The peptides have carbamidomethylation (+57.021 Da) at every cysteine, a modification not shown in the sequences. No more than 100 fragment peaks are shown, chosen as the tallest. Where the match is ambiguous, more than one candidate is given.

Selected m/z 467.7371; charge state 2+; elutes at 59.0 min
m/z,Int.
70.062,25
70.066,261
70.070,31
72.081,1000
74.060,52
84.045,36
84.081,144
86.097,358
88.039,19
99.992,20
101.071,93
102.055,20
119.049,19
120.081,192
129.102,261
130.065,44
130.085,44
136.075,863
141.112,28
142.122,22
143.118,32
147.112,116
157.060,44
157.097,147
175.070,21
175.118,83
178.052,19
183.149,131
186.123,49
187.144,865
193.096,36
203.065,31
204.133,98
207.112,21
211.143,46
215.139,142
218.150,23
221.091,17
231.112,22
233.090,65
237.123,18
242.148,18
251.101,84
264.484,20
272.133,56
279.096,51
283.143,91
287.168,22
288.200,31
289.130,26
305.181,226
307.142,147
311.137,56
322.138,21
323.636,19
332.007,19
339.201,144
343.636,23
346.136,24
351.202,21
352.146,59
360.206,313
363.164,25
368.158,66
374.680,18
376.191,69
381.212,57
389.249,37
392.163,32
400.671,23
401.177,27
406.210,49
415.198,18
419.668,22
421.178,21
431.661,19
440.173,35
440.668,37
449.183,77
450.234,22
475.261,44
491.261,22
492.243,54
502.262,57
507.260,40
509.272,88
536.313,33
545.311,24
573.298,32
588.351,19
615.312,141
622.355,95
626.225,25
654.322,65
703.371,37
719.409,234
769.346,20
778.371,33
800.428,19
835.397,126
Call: VGYFYTGK - 0.99
Modified residues: none
Formula: C46H63N9O12
Calculated mass: 933.4596 Da
Intensity explained: 41%
Backbone bonds with an ion: 6 of 7
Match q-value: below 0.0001
Species: Bacillus atrophaeus
Precursor neutral mass: 933.460 Da
Fragment annotation:
m/z 72.081: immonium V
m/z 74.060: immonium T
m/z 84.081: immonium K-NH3
m/z 120.081: immonium F
m/z 129.102: a(2)+
m/z 130.085: y(1)-NH3+
m/z 136.075: immonium Y
m/z 147.112: y(1)+
m/z 157.097: b(2)+
m/z 186.123: y(2)-H2O+
m/z 204.133: y(2)+
m/z 287.168: y(3)-H2O+
m/z 305.181: y(3)+
m/z 322.138: int. YTG
m/z 368.158: int. GYF
m/z 450.234: y(4)-H2O+
m/z 615.312: y(5)+
m/z 778.371: y(6)+
m/z 835.397: y(7)+
Probable co-eluting peptide: TLPLQYAK (2+, m/z 467.27): b(2)+ 215.139, y(2)+ 218.150, y(3)+ 381.212, y(4)+ 509.272, y(5)+ 622.355, y(6)+ 719.409

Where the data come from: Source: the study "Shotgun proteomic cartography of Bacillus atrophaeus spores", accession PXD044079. Species sampled: Bacillus atrophaeus ATCC 9372. Shotgun proteomics was used to catalogue the proteome of Bacillus atrophaeus spores, a biological indicator used to test decontamination procedures. Four spore protein samples were analysed. The protease here was trypsin. Acquired on Q Exactive HF.